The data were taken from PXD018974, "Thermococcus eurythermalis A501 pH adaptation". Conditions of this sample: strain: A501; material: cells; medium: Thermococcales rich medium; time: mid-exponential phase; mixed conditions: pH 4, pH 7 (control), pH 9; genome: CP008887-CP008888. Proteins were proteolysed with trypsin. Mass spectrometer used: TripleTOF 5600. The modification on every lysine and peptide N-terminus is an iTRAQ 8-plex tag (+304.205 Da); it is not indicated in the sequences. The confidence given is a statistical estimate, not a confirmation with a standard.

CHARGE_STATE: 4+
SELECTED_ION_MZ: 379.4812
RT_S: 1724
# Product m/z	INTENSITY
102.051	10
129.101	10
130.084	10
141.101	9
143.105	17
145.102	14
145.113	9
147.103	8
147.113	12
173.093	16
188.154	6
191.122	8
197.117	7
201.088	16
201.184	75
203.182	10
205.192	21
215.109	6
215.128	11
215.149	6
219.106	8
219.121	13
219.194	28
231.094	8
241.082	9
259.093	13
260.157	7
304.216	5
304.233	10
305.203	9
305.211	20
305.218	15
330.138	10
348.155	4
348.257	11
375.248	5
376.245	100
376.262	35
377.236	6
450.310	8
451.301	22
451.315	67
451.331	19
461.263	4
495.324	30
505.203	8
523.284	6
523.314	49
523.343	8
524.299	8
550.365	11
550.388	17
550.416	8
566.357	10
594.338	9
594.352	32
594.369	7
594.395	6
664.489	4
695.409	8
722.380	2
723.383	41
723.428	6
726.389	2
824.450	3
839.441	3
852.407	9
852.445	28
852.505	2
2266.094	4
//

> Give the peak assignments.
y1 451.315, y2 550.388, y5 2+ 461.263, b1 376.245, b2 523.314, b3 594.352, b4 723.383, b5 852.445, a1 348.257, a2 495.324, a3 566.357, a5 824.450, FAE-H2O internal 330.138, FAE internal 348.155, tag ion 305.211

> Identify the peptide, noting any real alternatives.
{"AFAEELVK": 0.99}

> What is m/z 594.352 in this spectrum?
The peak at m/z 594.352 is b3: the first 3 residues (AFA), charge 1+.

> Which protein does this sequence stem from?
S-adenosyl-L-methionine-dependent tRNA 4-demethylwyosine synthase (taw1, A0A097QSU7), residues 288 to 295.

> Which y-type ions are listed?
y1, y2 and y5.

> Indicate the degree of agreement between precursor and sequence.
The deviation from the calculated m/z of 379.4814 is -0.6 ppm.